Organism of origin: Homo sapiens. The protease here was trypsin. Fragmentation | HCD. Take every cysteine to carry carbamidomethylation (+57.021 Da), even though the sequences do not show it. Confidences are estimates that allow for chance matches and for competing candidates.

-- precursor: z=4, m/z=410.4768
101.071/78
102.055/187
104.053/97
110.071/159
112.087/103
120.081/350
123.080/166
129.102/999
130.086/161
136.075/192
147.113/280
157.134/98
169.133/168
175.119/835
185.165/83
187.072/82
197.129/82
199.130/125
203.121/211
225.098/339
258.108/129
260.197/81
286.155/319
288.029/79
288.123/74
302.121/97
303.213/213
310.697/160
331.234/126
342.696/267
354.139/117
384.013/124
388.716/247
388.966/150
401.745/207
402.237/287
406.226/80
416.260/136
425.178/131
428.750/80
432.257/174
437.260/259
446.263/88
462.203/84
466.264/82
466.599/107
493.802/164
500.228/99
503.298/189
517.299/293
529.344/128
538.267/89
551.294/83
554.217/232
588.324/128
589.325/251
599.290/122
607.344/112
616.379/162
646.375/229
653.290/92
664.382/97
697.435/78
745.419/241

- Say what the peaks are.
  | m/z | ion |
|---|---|
| 102.055 | immonium E |
| 110.071 | immonium H |
| 112.087 | immonium R-NH3 |
| 175.119 | y1 |
| 225.098 | b2 |
| 303.213 | y2 |
| 354.139 | b3 |
| 388.716 | y13++++ |
| 388.966 | y13++++ isotope |
| 425.178 | b4 |
| 428.750 | y7-NH3++ |
| 432.257 | y3 |
| 437.260 | y7++ |
| 493.802 | y8++ |
| 503.298 | y4 |
| 554.217 | b5 |
| 616.379 | y5 |
| 653.290 | b6 |
| 745.419 | y6 |

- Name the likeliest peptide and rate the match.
  SHEAEVLKQ(deam)LAEKR (confidence 99%)